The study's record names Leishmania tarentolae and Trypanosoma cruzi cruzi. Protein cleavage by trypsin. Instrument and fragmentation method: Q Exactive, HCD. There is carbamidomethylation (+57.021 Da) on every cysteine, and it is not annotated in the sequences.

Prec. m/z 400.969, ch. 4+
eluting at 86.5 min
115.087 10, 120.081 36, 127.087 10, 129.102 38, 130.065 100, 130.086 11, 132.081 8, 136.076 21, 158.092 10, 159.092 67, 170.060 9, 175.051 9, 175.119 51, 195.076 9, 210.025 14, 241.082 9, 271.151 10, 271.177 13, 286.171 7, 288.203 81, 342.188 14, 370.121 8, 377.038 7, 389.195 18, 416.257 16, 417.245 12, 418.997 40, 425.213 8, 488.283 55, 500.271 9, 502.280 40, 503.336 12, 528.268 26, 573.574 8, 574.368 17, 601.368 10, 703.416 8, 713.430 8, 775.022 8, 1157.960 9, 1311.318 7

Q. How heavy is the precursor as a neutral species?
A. First m/z − 1.00728, then × 4: 1599.847 Da.

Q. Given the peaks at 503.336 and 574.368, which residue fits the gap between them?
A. The interval measures 71.032 and matches alanine (A), residue mass 71.037.

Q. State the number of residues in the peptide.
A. Residues: 13.

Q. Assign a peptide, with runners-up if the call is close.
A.
1) NRAWLQEEASKLR [confident]

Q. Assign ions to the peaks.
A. {"y2": 288.203, "W immonium": 159.092, "y1": 175.119, "b4": 528.268, "y5": 574.368, "b3": 342.188, "y2-NH3": 271.177, "y4": 503.336, "y1-NH3": 158.092, "b2": 271.151, "a4": 500.271, "y6": 703.416}
Likely also present: MTRLPLAELR, charge 3, m/z 400.57; its peaks: b3 389.195, y3 417.245, y4 488.283, b4 502.280, y5 601.368